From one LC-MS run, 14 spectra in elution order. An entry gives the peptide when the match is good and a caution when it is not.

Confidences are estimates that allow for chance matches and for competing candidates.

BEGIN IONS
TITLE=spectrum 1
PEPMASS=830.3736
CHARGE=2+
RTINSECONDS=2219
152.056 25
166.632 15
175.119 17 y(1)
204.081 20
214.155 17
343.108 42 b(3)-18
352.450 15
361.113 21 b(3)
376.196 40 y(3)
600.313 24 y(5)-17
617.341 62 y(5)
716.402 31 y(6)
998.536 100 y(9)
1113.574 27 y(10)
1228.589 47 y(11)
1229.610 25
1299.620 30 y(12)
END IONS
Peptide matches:
* EAC[+57.0215]AN[+0.9840]DGPQVQLSNR (confidence 0.90)
Backbone bonds with an ion: 8 of 14
Neutral mass: 1658.733 Da
Order not shown by the fragments: E1-C3, G7-Q9, Q11-L12, S13-N14

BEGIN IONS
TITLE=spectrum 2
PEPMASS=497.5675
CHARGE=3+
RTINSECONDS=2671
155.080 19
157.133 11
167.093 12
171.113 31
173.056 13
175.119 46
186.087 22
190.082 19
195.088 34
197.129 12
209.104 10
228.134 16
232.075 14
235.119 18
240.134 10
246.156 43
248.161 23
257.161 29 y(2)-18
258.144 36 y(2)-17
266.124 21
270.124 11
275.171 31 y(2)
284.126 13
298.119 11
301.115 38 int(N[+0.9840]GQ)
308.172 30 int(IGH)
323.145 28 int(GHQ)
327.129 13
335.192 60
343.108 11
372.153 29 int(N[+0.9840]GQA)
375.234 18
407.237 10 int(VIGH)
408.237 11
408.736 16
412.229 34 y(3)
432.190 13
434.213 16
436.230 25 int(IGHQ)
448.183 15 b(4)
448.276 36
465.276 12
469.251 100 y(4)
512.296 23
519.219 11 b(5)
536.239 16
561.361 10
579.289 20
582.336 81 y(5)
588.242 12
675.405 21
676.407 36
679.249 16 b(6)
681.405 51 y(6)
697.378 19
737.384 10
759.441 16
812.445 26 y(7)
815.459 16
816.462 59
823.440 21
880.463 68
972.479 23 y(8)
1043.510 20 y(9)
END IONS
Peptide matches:
* FN[+0.9840]GQAC[+57.0215]MVIGHQK (confidence 0.95)
Backbone bonds with an ion: 8 of 12
Neutral mass: 1489.681 Da
Order not shown by the fragments: F1-Q4, Q12-K13

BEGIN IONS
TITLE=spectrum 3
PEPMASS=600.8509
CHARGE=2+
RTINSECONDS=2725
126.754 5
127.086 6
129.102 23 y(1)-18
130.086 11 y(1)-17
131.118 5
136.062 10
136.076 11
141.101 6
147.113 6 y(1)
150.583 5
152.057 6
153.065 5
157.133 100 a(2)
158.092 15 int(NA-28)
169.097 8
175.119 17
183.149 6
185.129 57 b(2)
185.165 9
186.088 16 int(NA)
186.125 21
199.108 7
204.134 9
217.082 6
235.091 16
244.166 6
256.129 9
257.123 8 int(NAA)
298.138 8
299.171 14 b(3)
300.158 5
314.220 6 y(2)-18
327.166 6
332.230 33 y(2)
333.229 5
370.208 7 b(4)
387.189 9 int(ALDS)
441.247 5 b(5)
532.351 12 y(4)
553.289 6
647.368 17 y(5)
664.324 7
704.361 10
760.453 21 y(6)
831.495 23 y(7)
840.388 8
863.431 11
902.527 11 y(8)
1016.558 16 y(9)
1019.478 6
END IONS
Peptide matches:
* ALNAALDSIK[+57.0215]K (confidence 0.75)
Neutral mass: 1199.687 Da

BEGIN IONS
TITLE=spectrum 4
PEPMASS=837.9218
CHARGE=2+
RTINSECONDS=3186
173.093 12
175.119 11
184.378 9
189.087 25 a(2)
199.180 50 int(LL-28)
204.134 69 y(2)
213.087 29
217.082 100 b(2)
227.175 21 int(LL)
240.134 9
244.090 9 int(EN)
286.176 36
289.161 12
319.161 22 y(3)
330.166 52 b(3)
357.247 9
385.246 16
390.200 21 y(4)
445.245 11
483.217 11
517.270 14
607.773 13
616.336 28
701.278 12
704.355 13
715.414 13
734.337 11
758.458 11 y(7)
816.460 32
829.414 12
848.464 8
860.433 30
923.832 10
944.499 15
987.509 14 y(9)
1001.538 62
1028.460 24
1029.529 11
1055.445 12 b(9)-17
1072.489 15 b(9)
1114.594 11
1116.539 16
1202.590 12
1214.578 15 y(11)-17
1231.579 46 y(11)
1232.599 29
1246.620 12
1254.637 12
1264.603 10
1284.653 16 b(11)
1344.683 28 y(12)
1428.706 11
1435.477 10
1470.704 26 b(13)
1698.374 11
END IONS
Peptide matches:
* SELLDENDRVIADGK selected as M+1 (confidence 0.99)
Backbone bonds with an ion: 9 of 14
Neutral mass: 1673.829 Da (M+1 peak)
Order not shown by the fragments: S1-E2, D5-E6, N7-D8, V10-I11, G14-K15

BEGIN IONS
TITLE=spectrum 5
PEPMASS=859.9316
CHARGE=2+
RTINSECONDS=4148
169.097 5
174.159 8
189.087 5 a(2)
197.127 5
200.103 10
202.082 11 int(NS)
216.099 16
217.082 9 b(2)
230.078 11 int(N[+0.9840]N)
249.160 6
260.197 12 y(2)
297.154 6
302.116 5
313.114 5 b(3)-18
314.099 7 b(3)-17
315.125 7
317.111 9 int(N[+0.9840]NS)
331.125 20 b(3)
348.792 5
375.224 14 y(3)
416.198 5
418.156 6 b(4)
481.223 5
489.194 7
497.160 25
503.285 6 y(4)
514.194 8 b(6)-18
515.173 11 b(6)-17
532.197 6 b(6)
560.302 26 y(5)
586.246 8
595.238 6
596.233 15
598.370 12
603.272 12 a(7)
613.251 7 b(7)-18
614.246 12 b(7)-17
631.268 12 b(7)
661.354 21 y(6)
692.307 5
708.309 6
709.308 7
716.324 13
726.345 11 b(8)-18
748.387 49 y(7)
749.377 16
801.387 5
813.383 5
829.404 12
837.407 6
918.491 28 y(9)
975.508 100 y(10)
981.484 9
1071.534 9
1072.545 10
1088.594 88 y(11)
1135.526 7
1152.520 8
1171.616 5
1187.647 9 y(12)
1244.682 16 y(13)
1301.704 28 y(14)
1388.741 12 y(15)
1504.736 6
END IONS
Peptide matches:
* TN[+0.9840]NSGGVLGGISTGQDIK (confidence 0.50)
* TNN[+0.9840]SGGVLGGISTGQDIK (confidence 0.45)
The site of the modification is ambiguous.
Neutral mass: 1717.849 Da

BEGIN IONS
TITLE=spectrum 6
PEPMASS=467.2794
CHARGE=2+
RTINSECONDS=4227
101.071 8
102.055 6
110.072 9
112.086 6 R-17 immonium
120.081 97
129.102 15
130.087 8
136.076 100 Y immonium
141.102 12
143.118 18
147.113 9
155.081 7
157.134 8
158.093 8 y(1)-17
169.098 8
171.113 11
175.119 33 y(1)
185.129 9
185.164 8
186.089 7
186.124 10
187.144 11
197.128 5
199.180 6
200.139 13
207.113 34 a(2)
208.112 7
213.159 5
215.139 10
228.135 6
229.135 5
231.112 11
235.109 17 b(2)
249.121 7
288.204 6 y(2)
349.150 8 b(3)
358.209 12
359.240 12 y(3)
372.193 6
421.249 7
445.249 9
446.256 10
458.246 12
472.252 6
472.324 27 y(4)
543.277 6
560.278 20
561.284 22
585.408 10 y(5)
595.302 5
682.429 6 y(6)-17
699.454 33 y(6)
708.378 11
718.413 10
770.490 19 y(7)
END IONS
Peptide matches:
* YANLIAIR (confidence 0.99)
Backbone bonds with an ion: 7 of 7
Neutral mass: 932.544 Da
Cleavage: one end was not made by the enzyme
Order not shown by the fragments: none

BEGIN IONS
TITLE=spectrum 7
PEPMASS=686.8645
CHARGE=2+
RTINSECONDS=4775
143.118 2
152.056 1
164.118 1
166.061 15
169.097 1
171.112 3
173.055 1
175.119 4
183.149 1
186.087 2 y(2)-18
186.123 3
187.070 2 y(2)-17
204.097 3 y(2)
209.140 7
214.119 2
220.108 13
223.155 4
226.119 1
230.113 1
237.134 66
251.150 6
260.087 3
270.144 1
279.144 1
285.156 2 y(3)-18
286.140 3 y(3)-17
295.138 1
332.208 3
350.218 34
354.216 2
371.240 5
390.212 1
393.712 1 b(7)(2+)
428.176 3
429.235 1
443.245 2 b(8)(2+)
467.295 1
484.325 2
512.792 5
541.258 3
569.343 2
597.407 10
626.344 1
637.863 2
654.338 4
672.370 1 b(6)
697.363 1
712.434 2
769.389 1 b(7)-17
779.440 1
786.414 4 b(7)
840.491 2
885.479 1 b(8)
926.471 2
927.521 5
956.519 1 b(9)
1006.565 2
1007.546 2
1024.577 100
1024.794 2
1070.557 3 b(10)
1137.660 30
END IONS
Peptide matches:
* DFKPIANVANVAN (confidence 0.80)
Neutral mass: 1371.714 Da

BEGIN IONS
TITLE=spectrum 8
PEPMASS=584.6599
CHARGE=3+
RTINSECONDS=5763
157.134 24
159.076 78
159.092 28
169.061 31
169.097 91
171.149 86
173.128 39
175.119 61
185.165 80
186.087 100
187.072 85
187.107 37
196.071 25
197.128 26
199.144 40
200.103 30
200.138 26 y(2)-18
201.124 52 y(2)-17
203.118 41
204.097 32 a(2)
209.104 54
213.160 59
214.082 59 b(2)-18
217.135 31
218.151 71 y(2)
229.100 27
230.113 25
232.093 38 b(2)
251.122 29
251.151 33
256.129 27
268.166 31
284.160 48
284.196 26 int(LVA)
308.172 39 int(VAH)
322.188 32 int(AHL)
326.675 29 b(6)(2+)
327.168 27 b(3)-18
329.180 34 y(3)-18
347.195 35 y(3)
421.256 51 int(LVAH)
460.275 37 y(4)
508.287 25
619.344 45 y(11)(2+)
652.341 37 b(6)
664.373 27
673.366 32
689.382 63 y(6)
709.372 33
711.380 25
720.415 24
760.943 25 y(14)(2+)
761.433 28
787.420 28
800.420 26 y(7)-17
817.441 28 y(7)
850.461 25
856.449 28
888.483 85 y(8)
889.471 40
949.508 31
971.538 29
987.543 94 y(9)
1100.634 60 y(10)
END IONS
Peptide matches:
* [+57.0215]-SSLVAHLVAQTQLEAK (confidence 0.60)
Neutral mass: 1750.958 Da

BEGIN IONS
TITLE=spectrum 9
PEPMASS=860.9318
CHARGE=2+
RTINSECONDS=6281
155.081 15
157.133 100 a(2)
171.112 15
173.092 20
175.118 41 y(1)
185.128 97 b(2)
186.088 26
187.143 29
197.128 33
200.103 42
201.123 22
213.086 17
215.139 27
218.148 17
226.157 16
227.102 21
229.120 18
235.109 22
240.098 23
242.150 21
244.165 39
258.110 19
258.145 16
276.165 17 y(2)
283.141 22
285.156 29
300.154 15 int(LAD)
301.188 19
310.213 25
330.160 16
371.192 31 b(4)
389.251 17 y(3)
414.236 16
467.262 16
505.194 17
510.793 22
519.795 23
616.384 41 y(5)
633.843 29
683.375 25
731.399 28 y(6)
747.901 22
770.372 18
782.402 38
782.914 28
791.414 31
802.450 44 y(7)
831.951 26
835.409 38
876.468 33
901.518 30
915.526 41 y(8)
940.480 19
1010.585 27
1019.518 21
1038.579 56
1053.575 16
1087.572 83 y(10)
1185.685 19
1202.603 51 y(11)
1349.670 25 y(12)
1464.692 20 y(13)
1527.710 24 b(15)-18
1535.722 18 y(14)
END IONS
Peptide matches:
* ALADFDGDLADQVITR selected as M+1 (confidence 0.99)
Backbone bonds with an ion: 12 of 15
Neutral mass: 1719.849 Da (M+1 peak)
Order not shown by the fragments: A1-L2, G7-D8, Q12-V13

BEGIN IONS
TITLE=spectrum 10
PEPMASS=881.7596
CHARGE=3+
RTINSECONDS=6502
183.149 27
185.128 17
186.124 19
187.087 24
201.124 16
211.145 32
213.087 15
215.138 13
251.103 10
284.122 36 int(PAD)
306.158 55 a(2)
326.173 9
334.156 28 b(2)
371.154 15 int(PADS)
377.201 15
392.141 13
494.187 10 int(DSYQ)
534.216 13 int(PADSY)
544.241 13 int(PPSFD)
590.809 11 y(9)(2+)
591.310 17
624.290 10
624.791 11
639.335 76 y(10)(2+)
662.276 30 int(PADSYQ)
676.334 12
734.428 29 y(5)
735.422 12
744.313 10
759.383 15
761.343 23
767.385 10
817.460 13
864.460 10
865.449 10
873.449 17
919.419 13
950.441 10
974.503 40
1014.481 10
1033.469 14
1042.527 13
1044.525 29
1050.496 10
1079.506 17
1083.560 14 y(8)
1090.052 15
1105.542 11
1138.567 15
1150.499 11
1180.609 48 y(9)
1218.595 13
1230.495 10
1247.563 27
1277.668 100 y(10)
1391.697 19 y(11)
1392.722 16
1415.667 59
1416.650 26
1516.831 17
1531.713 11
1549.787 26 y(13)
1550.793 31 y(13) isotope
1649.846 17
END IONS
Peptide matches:
* FWPADSYQVGTNPPSFDK[+57.0215]QFVR (confidence 0.35)
Neutral mass: 2642.257 Da

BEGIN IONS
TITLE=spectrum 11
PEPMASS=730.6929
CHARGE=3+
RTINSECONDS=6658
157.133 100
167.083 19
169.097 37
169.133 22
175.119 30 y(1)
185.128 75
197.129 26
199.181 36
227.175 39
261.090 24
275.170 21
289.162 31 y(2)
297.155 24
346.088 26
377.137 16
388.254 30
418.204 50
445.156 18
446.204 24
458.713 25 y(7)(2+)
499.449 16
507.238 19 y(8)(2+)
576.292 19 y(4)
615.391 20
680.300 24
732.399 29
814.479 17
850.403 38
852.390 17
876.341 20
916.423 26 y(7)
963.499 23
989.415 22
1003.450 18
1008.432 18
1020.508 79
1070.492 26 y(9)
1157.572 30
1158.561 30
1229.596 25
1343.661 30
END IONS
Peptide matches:
* LVLC[+57.0215]N[+0.9840]TAAYIGPPENWTNR (confidence 0.70)
Neutral mass: 2189.057 Da

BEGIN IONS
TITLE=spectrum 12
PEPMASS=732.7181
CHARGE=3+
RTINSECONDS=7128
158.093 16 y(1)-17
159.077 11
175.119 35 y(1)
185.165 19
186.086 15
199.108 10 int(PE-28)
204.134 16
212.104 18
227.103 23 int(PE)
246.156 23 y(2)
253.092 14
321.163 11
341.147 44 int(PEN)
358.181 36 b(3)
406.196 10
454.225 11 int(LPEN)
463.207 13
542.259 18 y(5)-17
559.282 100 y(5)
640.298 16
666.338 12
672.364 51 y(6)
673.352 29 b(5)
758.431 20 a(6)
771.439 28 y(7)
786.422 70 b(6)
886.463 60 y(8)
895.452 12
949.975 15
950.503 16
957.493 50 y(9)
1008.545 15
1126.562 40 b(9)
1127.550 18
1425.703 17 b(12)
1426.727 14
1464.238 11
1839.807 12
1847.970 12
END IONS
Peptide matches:
* SNRW[+15.9949]LLPENIADVLPSEAR (confidence 0.70)
Neutral mass: 2195.132 Da

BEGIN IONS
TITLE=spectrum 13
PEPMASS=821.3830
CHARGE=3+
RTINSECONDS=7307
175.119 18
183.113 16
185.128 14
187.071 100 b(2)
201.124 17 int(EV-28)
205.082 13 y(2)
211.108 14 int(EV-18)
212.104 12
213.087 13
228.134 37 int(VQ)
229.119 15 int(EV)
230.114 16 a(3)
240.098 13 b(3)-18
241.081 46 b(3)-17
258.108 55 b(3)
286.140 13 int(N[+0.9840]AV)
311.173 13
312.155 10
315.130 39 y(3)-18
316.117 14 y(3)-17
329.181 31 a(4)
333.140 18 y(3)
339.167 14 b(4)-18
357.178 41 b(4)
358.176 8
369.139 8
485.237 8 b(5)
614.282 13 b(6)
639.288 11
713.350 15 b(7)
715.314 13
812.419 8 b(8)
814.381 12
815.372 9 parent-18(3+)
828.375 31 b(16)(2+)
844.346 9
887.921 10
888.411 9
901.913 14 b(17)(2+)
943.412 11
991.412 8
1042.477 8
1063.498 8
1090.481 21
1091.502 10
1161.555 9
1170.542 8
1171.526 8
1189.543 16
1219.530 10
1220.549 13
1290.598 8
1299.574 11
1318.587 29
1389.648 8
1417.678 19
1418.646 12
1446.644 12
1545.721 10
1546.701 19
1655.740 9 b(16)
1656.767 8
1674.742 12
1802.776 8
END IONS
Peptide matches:
* AN[+0.9840]AVQEVVEAARGDDEFVEVQEG (confidence 0.90)
Backbone bonds with an ion: 11 of 22
Neutral mass: 2461.127 Da
Order not shown by the fragments: A1-N2, E9-E16, V18-V20, E22-G23

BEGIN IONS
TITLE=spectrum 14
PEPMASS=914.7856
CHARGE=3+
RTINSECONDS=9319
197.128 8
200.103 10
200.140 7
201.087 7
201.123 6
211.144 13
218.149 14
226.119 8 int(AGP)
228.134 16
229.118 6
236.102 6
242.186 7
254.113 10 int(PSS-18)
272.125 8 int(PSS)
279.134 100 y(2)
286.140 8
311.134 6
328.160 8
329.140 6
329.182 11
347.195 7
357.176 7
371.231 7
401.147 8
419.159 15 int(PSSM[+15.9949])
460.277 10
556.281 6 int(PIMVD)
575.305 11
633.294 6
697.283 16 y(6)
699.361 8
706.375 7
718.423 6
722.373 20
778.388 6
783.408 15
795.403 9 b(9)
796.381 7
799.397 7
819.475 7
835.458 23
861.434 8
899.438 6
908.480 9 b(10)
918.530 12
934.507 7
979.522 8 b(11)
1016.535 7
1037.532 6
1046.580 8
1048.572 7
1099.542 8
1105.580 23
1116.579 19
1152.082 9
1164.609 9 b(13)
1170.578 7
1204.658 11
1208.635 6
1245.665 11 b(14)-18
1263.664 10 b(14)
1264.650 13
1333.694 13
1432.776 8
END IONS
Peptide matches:
* GAGPALNDVLAGQVPIMVDNLPSSM[+15.9949]PY (confidence 0.85)
Backbone bonds with an ion: 7 of 26
Neutral mass: 2741.335 Da
Cleavage: one end was not made by the enzyme
Order not shown by the fragments: G1-V9, G12-Q13, P15-L21, P22-M25, P26-Y27

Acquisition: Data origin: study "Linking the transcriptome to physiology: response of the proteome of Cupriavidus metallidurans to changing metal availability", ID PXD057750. Sample from Cupriavidus metallidurans CH34. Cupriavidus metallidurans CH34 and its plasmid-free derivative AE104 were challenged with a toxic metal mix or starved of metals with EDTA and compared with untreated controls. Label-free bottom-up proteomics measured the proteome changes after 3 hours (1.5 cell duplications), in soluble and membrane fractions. Experimental condition: medium: Tris-buffered mineral salt medium with sodium gluconate. Proteins were digested with trypsin. The measurements used Orbitrap Exploris 480 as the mass spectrometer and HCD for fragmentation.